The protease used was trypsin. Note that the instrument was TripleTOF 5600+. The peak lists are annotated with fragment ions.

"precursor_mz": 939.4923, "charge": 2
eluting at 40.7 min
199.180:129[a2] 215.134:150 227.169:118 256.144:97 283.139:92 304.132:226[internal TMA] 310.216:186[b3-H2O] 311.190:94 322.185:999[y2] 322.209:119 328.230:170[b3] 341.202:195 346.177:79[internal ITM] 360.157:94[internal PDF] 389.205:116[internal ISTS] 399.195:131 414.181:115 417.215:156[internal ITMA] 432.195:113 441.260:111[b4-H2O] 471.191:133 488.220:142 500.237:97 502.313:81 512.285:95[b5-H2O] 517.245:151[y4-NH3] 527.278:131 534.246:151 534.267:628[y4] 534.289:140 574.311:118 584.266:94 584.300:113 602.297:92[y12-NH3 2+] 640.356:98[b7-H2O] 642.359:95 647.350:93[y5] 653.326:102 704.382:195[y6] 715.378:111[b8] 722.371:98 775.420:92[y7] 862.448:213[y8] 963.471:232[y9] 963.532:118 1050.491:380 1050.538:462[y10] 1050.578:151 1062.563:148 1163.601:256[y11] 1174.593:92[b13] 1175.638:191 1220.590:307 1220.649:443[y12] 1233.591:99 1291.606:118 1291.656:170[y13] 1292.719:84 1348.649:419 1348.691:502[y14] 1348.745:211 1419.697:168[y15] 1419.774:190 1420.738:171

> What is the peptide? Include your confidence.
IITMAGAGISTSAGIPDFR
How sure: secure, 99%
Alternatives: -

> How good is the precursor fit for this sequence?
The computed m/z is 939.4931; the error is therefore -0.9 ppm.

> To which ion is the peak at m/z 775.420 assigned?
That peak, m/z 775.420, is y7: the last 7 residues (AGIPDFR), charge 1+.

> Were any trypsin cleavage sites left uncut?
None were missed.

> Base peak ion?
At m/z 322.185 the ion is y2, which denotes the last 2 residues (FR), charge 1+.